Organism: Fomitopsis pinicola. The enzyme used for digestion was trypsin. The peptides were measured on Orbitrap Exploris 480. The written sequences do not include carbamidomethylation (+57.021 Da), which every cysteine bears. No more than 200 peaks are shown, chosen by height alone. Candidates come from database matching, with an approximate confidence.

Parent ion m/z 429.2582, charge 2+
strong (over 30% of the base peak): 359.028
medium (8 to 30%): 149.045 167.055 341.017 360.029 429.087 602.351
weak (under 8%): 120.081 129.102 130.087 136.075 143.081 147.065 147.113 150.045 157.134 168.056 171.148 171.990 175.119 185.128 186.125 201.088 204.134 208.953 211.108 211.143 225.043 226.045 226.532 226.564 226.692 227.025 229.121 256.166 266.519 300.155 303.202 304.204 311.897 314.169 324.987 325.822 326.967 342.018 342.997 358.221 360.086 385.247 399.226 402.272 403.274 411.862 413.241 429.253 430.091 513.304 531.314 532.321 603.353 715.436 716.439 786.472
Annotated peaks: 147.113 -> y1 +K, 204.134 -> y2 +G, 303.202 -> y3 +V, 402.272 -> y4 +V, 531.314 -> y5 +E, 602.351 -> y6 +A, 715.436 -> y7 +L, 358.221 -> y7++, 786.472 -> y8 +A, 143.081 -> b2 +AA, 256.166 -> b3 +L, 129.102 -> y1-H2O, 130.087 -> y1-NH3, 186.125 -> y2-H2O, 385.247 -> y4-NH3, 513.304 -> y5-H2O, 304.204 -> y3 M+1, 403.274 -> y4 M+1, 532.321 -> y5 M+1, 603.353 -> y6 M+1, 716.439 -> y7 M+1
Best hit: AALAEVVGK
Probability: 99%
Elemental formula: C38H68N10O12
Mass error: +0.0 ppm
Cleavages seen: 8 of 8
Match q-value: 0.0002
Precursor neutral mass: 856.502 Da